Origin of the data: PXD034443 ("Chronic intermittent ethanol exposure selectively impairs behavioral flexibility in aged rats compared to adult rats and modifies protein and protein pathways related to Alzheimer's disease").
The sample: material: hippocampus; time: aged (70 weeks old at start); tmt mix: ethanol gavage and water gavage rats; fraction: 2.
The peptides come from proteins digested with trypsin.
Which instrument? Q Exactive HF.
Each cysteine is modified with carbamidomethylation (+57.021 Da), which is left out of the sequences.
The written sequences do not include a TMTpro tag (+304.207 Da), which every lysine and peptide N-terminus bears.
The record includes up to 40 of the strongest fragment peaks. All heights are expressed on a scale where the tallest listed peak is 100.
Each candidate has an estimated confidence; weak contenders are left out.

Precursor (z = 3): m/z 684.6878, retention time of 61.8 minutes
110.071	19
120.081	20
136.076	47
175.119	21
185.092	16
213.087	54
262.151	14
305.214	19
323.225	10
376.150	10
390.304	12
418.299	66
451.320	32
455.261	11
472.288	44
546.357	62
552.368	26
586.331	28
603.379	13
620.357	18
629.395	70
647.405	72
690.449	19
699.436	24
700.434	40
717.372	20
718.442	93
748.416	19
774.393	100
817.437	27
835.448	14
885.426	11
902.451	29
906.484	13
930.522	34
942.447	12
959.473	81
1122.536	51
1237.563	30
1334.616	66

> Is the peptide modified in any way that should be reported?
No, nothing to report.

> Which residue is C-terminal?
R = arginine.

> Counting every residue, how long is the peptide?
16 residues.

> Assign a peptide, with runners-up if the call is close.
LQTAPDYGQGMNPISR
Certainty: almost certain, 99%

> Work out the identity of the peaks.
immonium Y at 136.08, y1 at 175.12, int PD-CO at 185.09, int PD at 213.09, y2 at 262.15, tag ion at 305.21, int PDY at 376.15, a1 at 390.30, b1 at 418.30, y4-NH3 at 455.26, y4 at 472.29, b2 at 546.36, y5 at 586.33, b3-H2O at 629.40, b3 at 647.41, a4 at 690.45, b4-H2O at 700.43, y6 at 717.37, b4 at 718.44, y7 at 774.39, y8-NH3 at 885.43, y8 at 902.45, b6 at 930.52, y9-NH3 at 942.45, y9 at 959.47, y10 at 1122.54, y11 at 1237.56, y12 at 1334.62

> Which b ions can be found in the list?
b1, b2, b3, b4 and b6.

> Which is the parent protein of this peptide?
Double-stranded RNA-binding protein Staufen homolog 1 (Stau1, Q66HP4), residues 252 to 267.

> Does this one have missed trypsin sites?
No missed cleavages.

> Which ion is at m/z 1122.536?
That's y10 at m/z 1122.536, in other words the last 10 residues (YGQGMNPISR), charge 1+.